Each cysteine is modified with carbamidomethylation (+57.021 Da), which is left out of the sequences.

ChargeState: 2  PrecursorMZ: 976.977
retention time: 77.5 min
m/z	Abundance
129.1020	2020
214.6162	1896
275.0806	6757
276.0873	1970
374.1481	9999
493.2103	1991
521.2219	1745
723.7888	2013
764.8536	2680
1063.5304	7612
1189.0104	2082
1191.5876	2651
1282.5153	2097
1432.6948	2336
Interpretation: CNVFLQQSPSGSSATTLR
Assignment confidence: good, 90%
Formula: C81H133N25O29S; Explained intensity: 60%; Protein match: Microtubule-actin cross-linking factor 1, isoforms 1/2/3/4 (Macf1, Q9QXZ0); Taxon: Mus musculus; Precursor neutral mass: 1951.939 Da
Matched peaks: y11 = 1063.5304, y12 = 1191.5876, b2 = 275.0806, b3 = 374.1481, b4 = 521.2219

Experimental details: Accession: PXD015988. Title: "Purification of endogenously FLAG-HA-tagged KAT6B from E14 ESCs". The sample comes from Mus musculus. Sample conditions: strain: E14 embryonic stem cells; material: nuclear extract; genotype: endogenous N-terminal FLAG-HA-tagged Kat6b; treatment: FLAG affinity purification, bait KAT6B; extract: anti-FLAG pull-down eluate, in-gel trypsin digest. Proteolysis: trypsin. Peptides were fragmented with HCD and the spectra were recorded on Orbitrap Fusion Lumos.